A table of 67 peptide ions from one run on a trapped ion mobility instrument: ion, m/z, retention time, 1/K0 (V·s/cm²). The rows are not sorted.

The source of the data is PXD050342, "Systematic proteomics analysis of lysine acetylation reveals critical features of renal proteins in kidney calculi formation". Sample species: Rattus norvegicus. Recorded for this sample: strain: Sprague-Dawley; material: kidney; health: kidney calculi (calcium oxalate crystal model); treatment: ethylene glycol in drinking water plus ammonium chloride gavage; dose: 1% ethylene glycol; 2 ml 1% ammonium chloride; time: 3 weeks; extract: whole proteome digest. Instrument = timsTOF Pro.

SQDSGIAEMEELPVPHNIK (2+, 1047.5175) RT 59.2 min; 1/K0 = 1.239
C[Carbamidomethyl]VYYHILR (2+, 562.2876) RT 31.4 min; 1/K0 = 0.939
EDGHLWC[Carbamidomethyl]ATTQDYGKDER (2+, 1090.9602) RT 26.4 min; 1/K0 = 1.219
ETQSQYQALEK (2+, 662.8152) RT 15.6 min; 1/K0 = 0.968
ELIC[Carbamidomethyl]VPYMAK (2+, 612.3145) RT 59.0 min; 1/K0 = 0.954
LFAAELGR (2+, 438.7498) RT 38.7 min; 1/K0 = 0.852
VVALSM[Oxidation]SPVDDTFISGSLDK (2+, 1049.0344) RT 70.0 min; 1/K0 = 1.233
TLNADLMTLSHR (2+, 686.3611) RT 43.9 min; 1/K0 = 1.037
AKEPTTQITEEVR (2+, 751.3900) RT 19.1 min; 1/K0 = 1.054
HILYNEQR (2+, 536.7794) RT 9.9 min; 1/K0 = 0.911
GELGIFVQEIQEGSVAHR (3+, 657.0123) RT 70.2 min; 1/K0 = 0.925
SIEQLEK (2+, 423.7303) RT 15.2 min; 1/K0 = 0.787
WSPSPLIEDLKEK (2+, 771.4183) RT 57.3 min; 1/K0 = 1.071
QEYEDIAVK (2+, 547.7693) RT 23.6 min; 1/K0 = 0.920
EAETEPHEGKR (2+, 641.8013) RT 6.0 min; 1/K0 = 0.922
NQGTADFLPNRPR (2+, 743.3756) RT 26.3 min; 1/K0 = 1.056
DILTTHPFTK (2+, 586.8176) RT 38.1 min; 1/K0 = 0.942
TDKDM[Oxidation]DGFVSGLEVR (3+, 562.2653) RT 41.0 min; 1/K0 = 0.878
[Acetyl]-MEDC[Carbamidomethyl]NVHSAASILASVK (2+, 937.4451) RT 66.7 min; 1/K0 = 1.195
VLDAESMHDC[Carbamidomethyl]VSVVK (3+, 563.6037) RT 35.7 min; 1/K0 = 0.802
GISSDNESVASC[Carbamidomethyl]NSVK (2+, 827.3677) RT 14.7 min; 1/K0 = 1.067
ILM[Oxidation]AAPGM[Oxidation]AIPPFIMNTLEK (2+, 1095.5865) RT 80.2 min; 1/K0 = 1.307
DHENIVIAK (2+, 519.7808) RT 16.1 min; 1/K0 = 0.920
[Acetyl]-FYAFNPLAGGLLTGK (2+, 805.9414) RT 84.0 min; 1/K0 = 1.079
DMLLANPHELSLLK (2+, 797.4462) RT 70.2 min; 1/K0 = 1.140
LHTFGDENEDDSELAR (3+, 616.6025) RT 26.7 min; 1/K0 = 0.852
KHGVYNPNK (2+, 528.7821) RT 6.3 min; 1/K0 = 0.894
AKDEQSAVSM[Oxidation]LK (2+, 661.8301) RT 11.3 min; 1/K0 = 1.000
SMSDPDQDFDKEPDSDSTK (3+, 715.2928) RT 20.7 min; 1/K0 = 0.912
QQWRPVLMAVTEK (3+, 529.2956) RT 51.0 min; 1/K0 = 0.847
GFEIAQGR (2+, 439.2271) RT 23.2 min; 1/K0 = 0.804
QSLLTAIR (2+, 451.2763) RT 42.4 min; 1/K0 = 0.836
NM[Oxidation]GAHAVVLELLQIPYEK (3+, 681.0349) RT 78.8 min; 1/K0 = 0.886
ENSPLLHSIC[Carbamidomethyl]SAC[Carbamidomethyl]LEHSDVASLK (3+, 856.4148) RT 53.9 min; 1/K0 = 1.106
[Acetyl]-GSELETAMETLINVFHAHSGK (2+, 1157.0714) RT 87.2 min; 1/K0 = 1.353
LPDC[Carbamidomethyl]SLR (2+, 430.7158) RT 20.3 min; 1/K0 = 0.803
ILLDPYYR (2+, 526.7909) RT 56.3 min; 1/K0 = 0.918
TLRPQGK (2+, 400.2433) RT 6.4 min; 1/K0 = 0.814
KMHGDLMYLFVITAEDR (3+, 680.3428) RT 77.4 min; 1/K0 = 0.882
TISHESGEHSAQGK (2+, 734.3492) RT 5.3 min; 1/K0 = 1.055
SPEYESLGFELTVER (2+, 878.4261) RT 68.9 min; 1/K0 = 1.100
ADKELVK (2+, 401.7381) RT 7.5 min; 1/K0 = 0.778
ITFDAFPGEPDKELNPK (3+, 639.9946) RT 56.0 min; 1/K0 = 0.875
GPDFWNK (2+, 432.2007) RT 32.2 min; 1/K0 = 0.776
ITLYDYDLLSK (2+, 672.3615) RT 69.0 min; 1/K0 = 1.004
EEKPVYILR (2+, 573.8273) RT 28.8 min; 1/K0 = 0.941
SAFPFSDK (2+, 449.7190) RT 37.7 min; 1/K0 = 0.796
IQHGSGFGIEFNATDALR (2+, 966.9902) RT 58.8 min; 1/K0 = 1.191
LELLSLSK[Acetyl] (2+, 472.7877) RT 46.3 min; 1/K0 = 0.838
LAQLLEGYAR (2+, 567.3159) RT 46.4 min; 1/K0 = 0.923
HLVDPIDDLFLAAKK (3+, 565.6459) RT 78.6 min; 1/K0 = 0.899
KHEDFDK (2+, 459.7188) RT 5.7 min; 1/K0 = 0.796
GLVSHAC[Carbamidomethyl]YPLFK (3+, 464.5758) RT 44.8 min; 1/K0 = 0.823
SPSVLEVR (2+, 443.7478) RT 26.9 min; 1/K0 = 0.811
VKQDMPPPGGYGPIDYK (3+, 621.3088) RT 36.8 min; 1/K0 = 0.851
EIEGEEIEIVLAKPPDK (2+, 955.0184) RT 60.5 min; 1/K0 = 1.237
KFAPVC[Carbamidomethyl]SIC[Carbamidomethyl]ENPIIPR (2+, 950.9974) RT 54.9 min; 1/K0 = 1.197
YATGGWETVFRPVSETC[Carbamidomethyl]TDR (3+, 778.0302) RT 59.7 min; 1/K0 = 0.937
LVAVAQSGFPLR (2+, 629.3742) RT 55.3 min; 1/K0 = 0.958
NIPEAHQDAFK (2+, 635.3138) RT 16.4 min; 1/K0 = 0.981
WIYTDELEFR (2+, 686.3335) RT 68.3 min; 1/K0 = 0.988
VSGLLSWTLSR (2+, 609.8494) RT 71.8 min; 1/K0 = 0.941
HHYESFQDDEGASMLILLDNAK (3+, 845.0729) RT 70.3 min; 1/K0 = 1.111
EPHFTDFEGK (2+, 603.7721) RT 27.4 min; 1/K0 = 0.906
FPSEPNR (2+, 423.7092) RT 12.5 min; 1/K0 = 0.778
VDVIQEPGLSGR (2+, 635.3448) RT 37.0 min; 1/K0 = 0.968
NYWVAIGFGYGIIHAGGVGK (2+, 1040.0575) RT 79.3 min; 1/K0 = 1.348